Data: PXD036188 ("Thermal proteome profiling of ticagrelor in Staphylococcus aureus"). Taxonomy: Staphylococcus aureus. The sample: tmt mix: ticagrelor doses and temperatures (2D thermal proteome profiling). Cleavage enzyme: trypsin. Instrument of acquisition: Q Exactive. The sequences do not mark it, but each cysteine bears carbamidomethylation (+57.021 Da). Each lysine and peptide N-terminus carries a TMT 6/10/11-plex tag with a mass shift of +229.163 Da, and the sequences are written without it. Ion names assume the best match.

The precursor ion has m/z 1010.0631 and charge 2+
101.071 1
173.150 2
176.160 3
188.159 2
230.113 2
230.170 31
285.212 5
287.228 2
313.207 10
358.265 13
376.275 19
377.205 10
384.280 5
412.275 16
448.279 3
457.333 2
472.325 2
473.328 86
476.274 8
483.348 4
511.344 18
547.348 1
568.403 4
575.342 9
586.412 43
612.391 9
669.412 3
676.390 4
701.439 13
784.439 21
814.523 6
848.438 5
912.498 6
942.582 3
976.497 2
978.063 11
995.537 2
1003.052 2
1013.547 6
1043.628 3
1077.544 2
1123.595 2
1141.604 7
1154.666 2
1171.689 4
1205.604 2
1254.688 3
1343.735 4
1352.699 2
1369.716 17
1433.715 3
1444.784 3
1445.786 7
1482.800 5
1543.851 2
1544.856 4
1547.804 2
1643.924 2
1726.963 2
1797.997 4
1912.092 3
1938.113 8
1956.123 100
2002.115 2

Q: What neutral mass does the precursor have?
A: 2018.112 Da, which is the difference m/z − 1.00728 multiplied by 2.

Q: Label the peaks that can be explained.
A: 376.275 [y(1)], 473.328 [y(2)], 586.412 [y(3)], 701.439 [y(4)], 814.523 [y(5)], 942.582 [y(6)], 1043.628 [y(7)], 1171.689 [y(8)], 1343.735 [y(10)], 1444.784 [y(11)], 1543.851 [y(12)], 377.205 [b(1)], 476.274 [b(2)], 575.342 [b(3)], 676.390 [b(4)], 848.438 [b(6)], 976.497 [b(7)], 1077.544 [b(8)], 1205.604 [b(9)], 1433.715 [b(11)], 358.265 [y(1)-H2O], 568.403 [y(3)-H2O], 1154.666 [y(8)-NH3], 412.275 [b(2)-CH4SO], 511.344 [b(3)-CH4SO], 612.391 [b(4)-CH4SO], 669.412 [b(5)-CH4SO], 784.439 [b(6)-CH4SO], 912.498 [b(7)-CH4SO], 1013.547 [b(8)-CH4SO], 1141.604 [b(9)-CH4SO], 1254.688 [b(10)-CH4SO], 1369.716 [b(11)-CH4SO], 1482.800 [b(12)-CH4SO], 448.279 [a(2)], 547.348 [a(3)], 978.063 [precursor-CH4SO^2+], 230.113 [QT internal], 101.071 [Imm-Q], 230.170 [cleaved tag]

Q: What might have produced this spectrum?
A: M(ox)VVTGDQTQIDLPK
Posterior probability: 99%

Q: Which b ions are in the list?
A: b1, b2, b3, b4, b6, b7, b8, b9 and b11.

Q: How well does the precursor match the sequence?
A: The expected m/z is 1010.0635, making the error -0.4 ppm.

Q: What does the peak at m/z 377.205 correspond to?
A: Ion: b(1). m/z: 377.205. Corresponds to the first residue (M), charge 1+.

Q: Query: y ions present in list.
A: y1, y2, y3, y4, y5, y6, y7, y8, y10, y11 and y12.